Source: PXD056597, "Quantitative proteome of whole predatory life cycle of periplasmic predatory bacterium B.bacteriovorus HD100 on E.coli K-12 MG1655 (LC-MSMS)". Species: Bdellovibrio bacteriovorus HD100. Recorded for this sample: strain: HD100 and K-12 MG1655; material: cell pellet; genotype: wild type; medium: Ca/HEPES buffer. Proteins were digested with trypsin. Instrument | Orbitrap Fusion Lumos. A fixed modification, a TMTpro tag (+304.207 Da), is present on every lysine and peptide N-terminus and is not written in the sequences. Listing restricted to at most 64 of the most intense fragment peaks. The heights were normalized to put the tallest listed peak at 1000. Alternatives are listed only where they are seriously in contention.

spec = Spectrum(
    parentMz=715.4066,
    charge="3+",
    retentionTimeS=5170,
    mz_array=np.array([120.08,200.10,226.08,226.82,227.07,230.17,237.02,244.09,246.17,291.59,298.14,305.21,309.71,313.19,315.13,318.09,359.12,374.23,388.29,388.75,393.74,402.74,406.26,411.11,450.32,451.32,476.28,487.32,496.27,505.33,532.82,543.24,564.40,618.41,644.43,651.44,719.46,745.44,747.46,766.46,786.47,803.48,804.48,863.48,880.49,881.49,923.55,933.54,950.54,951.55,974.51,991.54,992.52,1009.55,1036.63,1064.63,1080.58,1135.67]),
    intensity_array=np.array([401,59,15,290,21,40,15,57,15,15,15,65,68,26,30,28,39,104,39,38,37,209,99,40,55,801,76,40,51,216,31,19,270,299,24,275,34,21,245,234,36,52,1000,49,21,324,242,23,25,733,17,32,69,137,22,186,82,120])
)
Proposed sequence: TVLEGFLAQDDSLK [high]
Mods: only the fixed ones
Molecular formula: C84[13C]14H160N18[15N]4O30
Share of listed intensity explained: 83%
Protein: Dienelactone hydrolase family protein (Bd0982, Q6MP81)
Protein's organism: Bdellovibrio bacteriovorus
Measured neutral mass: 2143.198 Da
Order not shown by the fragments: none
Assigned peaks: 120.08 = immonium F, 200.10 = int. AQ, 244.09 = int. QD, 305.21 = tag ion, 313.19 = int. LAQ, 315.13 = int. AQD, 318.09 = int. DDS, 359.12 = int. QDD, 406.26 = b1, 451.32 = y1, 487.32 = b2-H2O, 496.27 = y6-H2O^2, 505.33 = b2, 564.40 = y2, 618.41 = b3, 651.44 = y3, 719.46 = a4, 747.46 = b4, 766.46 = y4, 786.47 = b5-H2O, 804.48 = b5, 863.48 = y5-H2O, 881.49 = y5, 923.55 = a6, 933.54 = b6-H2O, 951.55 = b6, 991.54 = y6-H2O, 992.52 = y6-NH3, 1009.55 = y6, 1036.63 = a7, 1064.63 = b7, 1080.58 = y7, 1135.67 = b8